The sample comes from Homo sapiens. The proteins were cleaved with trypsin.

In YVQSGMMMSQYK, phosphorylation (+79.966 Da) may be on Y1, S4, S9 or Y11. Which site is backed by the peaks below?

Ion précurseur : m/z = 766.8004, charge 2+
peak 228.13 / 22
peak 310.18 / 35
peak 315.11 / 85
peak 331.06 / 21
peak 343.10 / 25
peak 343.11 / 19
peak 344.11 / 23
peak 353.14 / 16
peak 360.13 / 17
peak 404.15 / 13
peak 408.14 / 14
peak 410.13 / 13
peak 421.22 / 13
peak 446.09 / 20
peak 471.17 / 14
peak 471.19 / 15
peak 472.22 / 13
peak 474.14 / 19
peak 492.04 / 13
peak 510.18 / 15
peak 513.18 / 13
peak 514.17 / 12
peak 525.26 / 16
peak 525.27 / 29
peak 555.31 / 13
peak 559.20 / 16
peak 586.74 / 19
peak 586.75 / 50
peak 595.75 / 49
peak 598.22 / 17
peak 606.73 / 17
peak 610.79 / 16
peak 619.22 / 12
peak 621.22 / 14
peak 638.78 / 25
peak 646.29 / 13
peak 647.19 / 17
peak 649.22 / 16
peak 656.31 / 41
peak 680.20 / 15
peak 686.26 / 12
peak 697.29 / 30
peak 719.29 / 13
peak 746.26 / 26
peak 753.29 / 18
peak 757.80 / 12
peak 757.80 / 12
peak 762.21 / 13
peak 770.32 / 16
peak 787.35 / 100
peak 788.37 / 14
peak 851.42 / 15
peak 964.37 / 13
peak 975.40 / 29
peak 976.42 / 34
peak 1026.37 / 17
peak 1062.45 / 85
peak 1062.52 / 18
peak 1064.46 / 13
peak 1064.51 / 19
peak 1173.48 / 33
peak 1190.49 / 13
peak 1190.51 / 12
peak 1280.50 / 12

The observation of b2 at 343.11, y10^2 at 595.75 and y9 at 1062.45 is consistent with Y1 and inconsistent with S4. Ion evidence (y10^2 at 595.75, y6 at 787.35 and y9 at 1062.45) fits Y1, not S9. Y1, not Y11, is consistent with y10^2 at 595.75, y6 at 787.35 and y9 at 1062.45. Y(ph)VQSGMMMSQYK, with Y1 as the site.

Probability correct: 99%
Identified fragments:
* 310.18 = y2
* 525.27 = y4
* 656.31 = y5
* 787.35 = y6
* 975.40 = y8
* 1062.45 = y9
* 1190.51 = y10
* 595.75 = y10^2
* 343.11 = b2
* 471.17 = b3
* 746.26 = b6
* 770.32 = y6-NH3
* 1173.48 = y10-NH3
* 586.75 = y10-H2O^2
* 315.11 = a2
* 757.80 = parent-H2O^2
* 228.13 = int(VQ)